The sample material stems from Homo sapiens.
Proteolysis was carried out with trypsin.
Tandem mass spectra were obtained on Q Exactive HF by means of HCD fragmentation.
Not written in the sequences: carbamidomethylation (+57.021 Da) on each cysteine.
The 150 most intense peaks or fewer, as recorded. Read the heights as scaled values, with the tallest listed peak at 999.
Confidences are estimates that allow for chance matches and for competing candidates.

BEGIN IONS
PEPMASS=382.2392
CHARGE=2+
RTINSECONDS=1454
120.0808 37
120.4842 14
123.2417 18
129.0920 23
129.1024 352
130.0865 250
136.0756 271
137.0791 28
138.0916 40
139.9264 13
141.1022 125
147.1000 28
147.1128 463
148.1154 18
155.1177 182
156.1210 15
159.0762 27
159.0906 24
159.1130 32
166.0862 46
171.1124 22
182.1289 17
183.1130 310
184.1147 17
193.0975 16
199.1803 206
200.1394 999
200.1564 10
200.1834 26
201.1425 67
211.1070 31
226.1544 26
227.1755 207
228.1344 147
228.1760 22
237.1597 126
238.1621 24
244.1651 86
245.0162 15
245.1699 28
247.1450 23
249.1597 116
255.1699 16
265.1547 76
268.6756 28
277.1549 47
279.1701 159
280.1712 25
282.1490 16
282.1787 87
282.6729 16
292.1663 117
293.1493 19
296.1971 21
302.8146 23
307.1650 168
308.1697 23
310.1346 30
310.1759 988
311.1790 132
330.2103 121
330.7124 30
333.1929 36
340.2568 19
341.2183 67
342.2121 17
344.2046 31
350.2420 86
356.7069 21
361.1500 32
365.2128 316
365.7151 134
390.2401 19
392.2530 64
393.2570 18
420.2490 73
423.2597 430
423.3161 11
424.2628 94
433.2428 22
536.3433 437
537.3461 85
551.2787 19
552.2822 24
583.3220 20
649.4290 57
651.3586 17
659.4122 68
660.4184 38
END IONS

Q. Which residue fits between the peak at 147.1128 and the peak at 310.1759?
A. Taking the difference yields 163.0631, in agreement with tyrosine (Y), residue mass 163.0633.

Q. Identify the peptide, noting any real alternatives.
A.
1) GGILIYK: 98%

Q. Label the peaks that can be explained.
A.
  129.1024 y1-H2O
  130.0865 y1-NH3
  136.0756 Y immonium
  137.0791 Y immonium isotope
  147.1128 y1
  148.1154 y1 isotope
  171.1124 internal GI
  199.1803 internal IL-CO
  200.1394 a3
  200.1834 internal IL-CO isotope
  201.1425 a3 isotope
  227.1755 internal IL
  228.1344 b3
  228.1760 internal IL isotope
  249.1597 internal IY-CO
  268.6756 y4^2
  277.1549 internal IY
  292.1663 y2-H2O
  293.1493 y2-NH3
  310.1759 y2
  311.1790 y2 isotope
  340.2568 internal ILI
  341.2183 b4
  390.2401 internal LIY
  423.2597 y3
  424.2628 y3 isotope
  536.3433 y4
  537.3461 y4 isotope
  649.4290 y5

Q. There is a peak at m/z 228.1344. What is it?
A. Ion b3 is the peak at m/z 228.1344: the first 3 residues (GGI), charge 1+.